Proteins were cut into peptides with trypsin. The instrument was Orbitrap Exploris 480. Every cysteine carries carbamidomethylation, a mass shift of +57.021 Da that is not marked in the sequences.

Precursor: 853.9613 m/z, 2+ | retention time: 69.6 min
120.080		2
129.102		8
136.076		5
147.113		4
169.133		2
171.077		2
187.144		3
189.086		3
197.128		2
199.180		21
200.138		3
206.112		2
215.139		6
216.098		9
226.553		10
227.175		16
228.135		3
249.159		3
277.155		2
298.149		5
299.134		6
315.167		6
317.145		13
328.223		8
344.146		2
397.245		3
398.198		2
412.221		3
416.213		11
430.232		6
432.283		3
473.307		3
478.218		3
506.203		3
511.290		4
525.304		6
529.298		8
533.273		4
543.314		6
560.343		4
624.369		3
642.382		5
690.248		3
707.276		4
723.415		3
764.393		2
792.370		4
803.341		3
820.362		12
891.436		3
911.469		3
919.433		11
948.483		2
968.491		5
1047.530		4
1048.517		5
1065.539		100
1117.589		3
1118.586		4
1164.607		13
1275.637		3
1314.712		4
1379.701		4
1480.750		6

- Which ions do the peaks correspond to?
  {"y10": 1065.539, "a2": 199.180, "b2": 227.175, "int(TSQ)": 317.145, "y11": 1164.607, "int(TSQV)": 416.213, "int(SQ)": 216.098, "y1-H2O": 129.102, "b3": 328.223, "b5": 543.314, "int(SQV)": 315.167, "int(ITSQ)": 430.232, "int(IT)": 215.139, "int(TSQ-H2O)": 299.134, "y14": 1480.750, "b5-H2O": 525.304, "y10-NH3": 1048.517, "immonium Y": 136.076, "y9": 968.491, "b6": 642.382, "y5": 560.343, "y13": 1379.701, "y1": 147.113, "y10^2": 533.273, "y10-H2O": 1047.530, "int(TS)": 189.086, "int(SQVP)": 412.221, "int(IT-CO)": 187.144, "y4": 473.307, "b6-H2O": 624.369, "y8": 911.469, "b4-H2O": 397.245, "int(QV)": 228.135, "int(QV-CO)": 200.138, "y12-NH3": 1275.637, "int(TS-H2O)": 171.077, "int(VP-CO)": 169.133, "int(VP)": 197.128}

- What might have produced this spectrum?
  IITSQVPGGMYSNLVK
Conf.: 0.99

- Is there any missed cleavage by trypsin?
  No.